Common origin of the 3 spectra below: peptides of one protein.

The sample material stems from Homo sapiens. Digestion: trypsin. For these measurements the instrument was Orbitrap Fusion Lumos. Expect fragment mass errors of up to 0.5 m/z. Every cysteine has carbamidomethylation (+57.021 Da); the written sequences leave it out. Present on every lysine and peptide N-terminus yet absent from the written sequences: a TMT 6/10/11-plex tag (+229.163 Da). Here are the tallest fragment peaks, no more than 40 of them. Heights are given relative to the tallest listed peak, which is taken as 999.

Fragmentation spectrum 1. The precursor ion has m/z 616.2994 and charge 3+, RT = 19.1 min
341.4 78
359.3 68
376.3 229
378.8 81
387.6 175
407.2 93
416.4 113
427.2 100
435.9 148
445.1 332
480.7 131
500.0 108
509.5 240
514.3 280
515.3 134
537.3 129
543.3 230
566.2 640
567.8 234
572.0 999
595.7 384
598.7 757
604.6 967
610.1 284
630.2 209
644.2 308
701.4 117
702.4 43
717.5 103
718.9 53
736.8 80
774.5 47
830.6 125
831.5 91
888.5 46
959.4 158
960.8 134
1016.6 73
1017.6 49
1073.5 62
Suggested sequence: LATGEEEGGGSSS(ph)K [good, 85%] or LATGEEEGGGSS(ph)SK [speculative, 15%]
The fragments leave the site open.
Peak assignments, taking the likeliest candidate: {"y_1": 376.3, "y_2": 543.3, "y_3": 630.2, "y_5": 774.5, "y_5++": 387.6, "y_6++": 416.4, "y_7": 888.5, "y_7++": 445.1, "y_8++": 509.5, "b_5": 701.4, "b_7": 959.4, "b_7++": 480.7, "b_8": 1016.6, "b_9": 1073.5, "b_9++": 537.3, "b_10++": 566.2, "b_12-H2O++": 644.2, "y_12++ or y_4": 717.5, "b_5 M+1": 702.4}

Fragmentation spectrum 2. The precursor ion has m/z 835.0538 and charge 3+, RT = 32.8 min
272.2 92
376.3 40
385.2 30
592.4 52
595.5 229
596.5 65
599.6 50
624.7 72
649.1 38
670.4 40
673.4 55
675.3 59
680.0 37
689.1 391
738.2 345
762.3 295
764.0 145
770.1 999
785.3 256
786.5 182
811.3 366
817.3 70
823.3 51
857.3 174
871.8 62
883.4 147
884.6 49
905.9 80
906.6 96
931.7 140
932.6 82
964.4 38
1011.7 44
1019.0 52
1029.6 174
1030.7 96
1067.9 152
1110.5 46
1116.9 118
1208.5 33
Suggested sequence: GQGES(ph)DPLDHEPAVS(ph)PLLPR [firm, 99%]
Peak assignments: {"y_2": 272.2, "y_3": 385.2, "y_5": 595.5, "y_9": 1029.6, "y_14++": 811.3, "b_6": 883.4, "b_9": 1208.5, "b_10++": 673.4, "b_11++": 738.2, "b_18++": 1116.9, "y_9-H3PO4": 931.7, "y_11-H3PO4++": 599.6, "b_5-H3PO4": 670.4, "b_6-H3PO4": 785.3, "b_9-H3PO4": 1110.5, "b_10-H3PO4++": 624.7, "b_11-H3PO4++": 689.1, "b_15-H3PO4++": 905.9, "b_18-H3PO4++": 1067.9, "y_5 M+1": 596.5, "y_9 M+1": 1030.7}

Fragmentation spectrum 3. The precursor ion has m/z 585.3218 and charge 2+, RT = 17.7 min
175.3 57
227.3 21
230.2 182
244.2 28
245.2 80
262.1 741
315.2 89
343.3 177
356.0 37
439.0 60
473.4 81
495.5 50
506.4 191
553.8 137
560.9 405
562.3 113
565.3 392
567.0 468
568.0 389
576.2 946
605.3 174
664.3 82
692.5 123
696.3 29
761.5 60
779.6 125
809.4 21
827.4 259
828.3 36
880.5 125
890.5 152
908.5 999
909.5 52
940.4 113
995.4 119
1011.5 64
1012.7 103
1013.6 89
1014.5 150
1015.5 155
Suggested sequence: LYVSSESR [firm, 99%]
Peak assignments: {"y_1": 175.3, "y_2": 262.1, "y_5": 565.3, "y_6": 664.3, "y_7": 827.4, "b_1": 343.3, "b_2": 506.4, "b_3": 605.3, "b_4": 692.5, "b_5": 779.6, "b_6": 908.5, "b_7": 995.4, "y_2-H2O": 244.2, "y_2-NH3": 245.2, "y_7-H2O": 809.4, "b_5-H2O": 761.5, "b_6-H2O": 890.5, "a_1": 315.2, "a_6": 880.5, "prec-H2O++": 576.2, "y_7 M+1": 828.3, "b_6 M+1": 909.5}

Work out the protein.
Tyrosine-protein kinase ABL1 (ABL1, P00519).

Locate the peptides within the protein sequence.
LYVSSESR (184-191), GQGESDPLDHEPAVSPLLPR (555-574), LATGEEEGGGSSSK (698-711).

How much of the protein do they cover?
In residues: 42 of 1130, or 4%.